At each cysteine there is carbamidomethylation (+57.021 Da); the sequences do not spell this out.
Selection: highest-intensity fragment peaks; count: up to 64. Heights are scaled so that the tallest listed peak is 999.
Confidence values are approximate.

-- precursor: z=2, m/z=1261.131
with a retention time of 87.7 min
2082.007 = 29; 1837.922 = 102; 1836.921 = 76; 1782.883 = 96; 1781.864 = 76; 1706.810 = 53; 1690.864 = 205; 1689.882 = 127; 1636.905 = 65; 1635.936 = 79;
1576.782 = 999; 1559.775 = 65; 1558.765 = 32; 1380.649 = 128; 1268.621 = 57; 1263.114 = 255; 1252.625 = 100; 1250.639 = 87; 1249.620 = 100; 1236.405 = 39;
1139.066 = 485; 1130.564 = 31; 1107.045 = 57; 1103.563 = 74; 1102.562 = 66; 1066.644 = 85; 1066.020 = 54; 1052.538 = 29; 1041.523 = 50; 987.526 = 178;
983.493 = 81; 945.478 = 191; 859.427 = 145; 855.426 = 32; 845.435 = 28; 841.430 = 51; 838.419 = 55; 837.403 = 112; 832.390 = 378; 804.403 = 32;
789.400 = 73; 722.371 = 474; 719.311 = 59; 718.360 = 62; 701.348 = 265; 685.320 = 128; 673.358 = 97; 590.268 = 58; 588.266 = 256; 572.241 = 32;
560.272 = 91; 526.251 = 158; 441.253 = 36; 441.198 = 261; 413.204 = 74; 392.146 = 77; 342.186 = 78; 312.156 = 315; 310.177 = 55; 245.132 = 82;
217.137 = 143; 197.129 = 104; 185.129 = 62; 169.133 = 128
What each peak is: y2 310.177, y4 526.251, y6 722.371, y7 859.427, y8 987.526, y9 1102.562, y10 1249.620, y11 1380.649, y13 1576.782, y14 1689.882, y14++ 845.435, y15 1836.921, y16++ 983.493, y19++ 1139.066, b2 245.132, b3 342.186, b4 441.253, b6 685.320, b7 832.390, b8 945.478, y7-H2O 841.430, y13-H2O 1558.765, y13-NH3 1559.775, y19-NH3++ 1130.564, b15-H2O 1781.864, b15-NH3 1782.883, a2 217.137, precursor-NH3++ 1252.625, int. PV-CO 169.133, int. PV 197.129, int. PVD 312.156, int. DEF 392.146, int. PVSE 413.204, int. PVDE 441.198, int. PVDEF 588.266, int. PVMFD 590.268, int. PVDEFL 701.348, int. PVMFDK 718.360, y9 isotope 1103.563, y15 isotope 1837.922
Shortlist:
  MLPVDEFLPVMFDKHPVSEYK: near certain
PTMs: none
Elemental formula: C118H177N25O32S2
Matched intensity: 78%
Cleavages seen: 15 of 20
From protein: Procollagen galactosyltransferase 1 (COLGALT1, Q8NBJ5)
Taxon: Homo sapiens
Observed mass: 2520.247 Da

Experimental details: The sample material stems from Homo sapiens. Conditions of this sample: extract: whole proteome; method: triplex SILAC (light/medium/heavy), basic reversed-phase fractionation, Q Exactive; silac mix: light DMSO, medium lenalidomide 1 uM, heavy lenalidomide 10 uM; fraction: 01. Digestion enzyme: trypsin. Fragmentation was done with HCD.